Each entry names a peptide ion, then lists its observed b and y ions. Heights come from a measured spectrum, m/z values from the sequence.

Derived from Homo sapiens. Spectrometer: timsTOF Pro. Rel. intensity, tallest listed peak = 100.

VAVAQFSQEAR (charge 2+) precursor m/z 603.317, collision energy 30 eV
246.1561 13 y2
270.1812 24 b3
341.2183 3 b4
375.1987 7 y3
469.2769 17 b5
503.2572 21 y4
590.2892 92 y5
616.3453 3 b6
737.3577 100 y6
865.4163 18 y7
936.4534 31 y8
1031.5156 10 b10
1035.5217 24 y9
1106.5590 15 y10

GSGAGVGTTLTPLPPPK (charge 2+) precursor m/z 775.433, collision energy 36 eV
330.1408 41 b5
341.2183 50 y3
429.2092 56 b6
438.2711 78 y4
551.3552 28 y5
587.2784 28 b8
648.4079 38 y6
688.3260 21 b9
749.4556 49 y7
801.4101 54 b10
862.5397 49 y8
902.4578 21 b11
963.5873 100 y9
999.5106 27 b12
1064.6350 35 y10
1112.5946 54 b13
1121.6565 19 y11
1277.7463 27 y13

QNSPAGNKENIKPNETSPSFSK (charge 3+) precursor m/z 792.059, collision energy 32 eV
330.1408 100 b3
547.2617 70 y10^2
565.2980 59 y5
641.3309 25 b12^2
724.8726 73 y13^2
853.4414 50 y15^2
882.4203 28 y8
974.4922 49 y18^2
996.4633 37 y9
1023.0186 21 y19^2
1093.5160 29 y10
1123.5560 80 y21^2

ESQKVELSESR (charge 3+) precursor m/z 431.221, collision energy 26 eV
262.1510 33 y2
391.1936 39 y3
474.2614 60 y8^2
478.2256 100 y4
572.3038 24 b5
591.3097 65 y5
701.3464 31 b6
720.3522 63 y6
819.4207 27 y7
947.5156 12 y8

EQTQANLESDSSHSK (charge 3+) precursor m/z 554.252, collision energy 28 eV
545.2678 100 y5
558.2518 50 b5
660.2947 79 y6
747.3268 53 y7
876.3694 48 y8
1103.4963 61 y10

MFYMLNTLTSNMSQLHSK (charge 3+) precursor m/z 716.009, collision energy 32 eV
234.1448 55 y2
279.1162 42 b2
371.2037 63 y3
415.7131 89 y7^2
442.1795 86 b3
484.2878 100 y4
612.3464 48 y5
673.8403 78 y12^2
686.3041 29 b5
699.3784 41 y6
730.8618 52 y13^2
787.4037 33 y14^2
800.3470 24 b6
830.4189 38 y7
852.9240 44 y15^2
934.4557 64 y16^2
944.4619 14 y8
1007.9899 67 y17^2
1014.4787 41 b8
1031.4939 27 y9
1115.5264 44 b9
1132.5415 57 y10

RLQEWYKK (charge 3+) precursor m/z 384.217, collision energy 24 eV
270.1924 100 b2
275.2078 89 y2
398.2510 71 b3
438.2711 75 y3
502.7693 22 b7^2
527.2936 75 b4
624.3504 45 y4
713.3729 98 b5
753.3930 58 y5

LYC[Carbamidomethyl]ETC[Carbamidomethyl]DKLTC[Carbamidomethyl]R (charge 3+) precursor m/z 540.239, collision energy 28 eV
335.1496 27 y2
436.1973 18 y3
437.1853 24 b3
476.7206 43 y7^2
527.2444 39 y8^2
549.2814 9 y4
591.7657 28 y9^2
592.2598 45 b9^2
671.7811 100 y10^2
677.3763 65 y5
753.3127 41 y11^2
792.4033 25 y6
952.4339 30 y7
1053.4816 42 y8
1182.5242 9 y9
1183.5122 20 b9